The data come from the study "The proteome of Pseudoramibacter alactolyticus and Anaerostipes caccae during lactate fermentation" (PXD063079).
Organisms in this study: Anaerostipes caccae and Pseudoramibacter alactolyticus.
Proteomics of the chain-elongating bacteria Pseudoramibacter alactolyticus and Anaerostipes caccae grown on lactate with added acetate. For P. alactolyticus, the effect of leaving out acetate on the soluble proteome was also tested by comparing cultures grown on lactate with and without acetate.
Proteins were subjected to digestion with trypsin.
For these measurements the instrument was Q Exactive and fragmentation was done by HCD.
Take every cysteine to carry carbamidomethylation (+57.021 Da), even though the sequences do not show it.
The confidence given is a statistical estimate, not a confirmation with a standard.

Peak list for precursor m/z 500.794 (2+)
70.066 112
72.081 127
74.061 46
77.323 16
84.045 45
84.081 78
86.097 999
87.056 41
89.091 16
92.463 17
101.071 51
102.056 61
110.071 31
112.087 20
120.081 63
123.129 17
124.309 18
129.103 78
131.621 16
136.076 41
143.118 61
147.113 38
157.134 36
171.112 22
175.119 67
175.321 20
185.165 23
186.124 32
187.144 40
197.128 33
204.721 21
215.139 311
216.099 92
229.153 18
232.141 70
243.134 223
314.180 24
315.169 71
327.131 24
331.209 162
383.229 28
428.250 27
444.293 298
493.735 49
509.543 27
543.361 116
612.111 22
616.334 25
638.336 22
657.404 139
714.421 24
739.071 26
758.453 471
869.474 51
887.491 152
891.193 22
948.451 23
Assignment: IETNVIVGR
Confidence in the match: near certain
Modified residues: none
Molecular formula: C43H77N13O14
Intensity explained: 74%
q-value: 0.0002
Protein: Glutamate synthase (NADPH), homotetrameric (gltA, B0MGB5)
Residues: 207-215
Species: Anaerostipes caccae
Observed mass: 999.573 Da
Explained peaks:
* 86.10 = L/I immonium
* 758.45 = y7
* 215.14 = a2
* 444.29 = y4
* 243.13 = b2
* 331.21 = y3
* 887.49 = y8
* 657.40 = y6
* 72.08 = V immonium
* 543.36 = y5
* 216.10 = int(TN)
* 315.17 = int(TNV)
* 232.14 = y2
* 175.12 = y1
* 102.06 = E immonium
* 74.06 = T immonium
* 84.05 = E-H2O immonium
* 87.06 = N immonium
* 428.25 = int(TNVI)
* 314.18 = y3-NH3
* 112.09 = R-NH3 immonium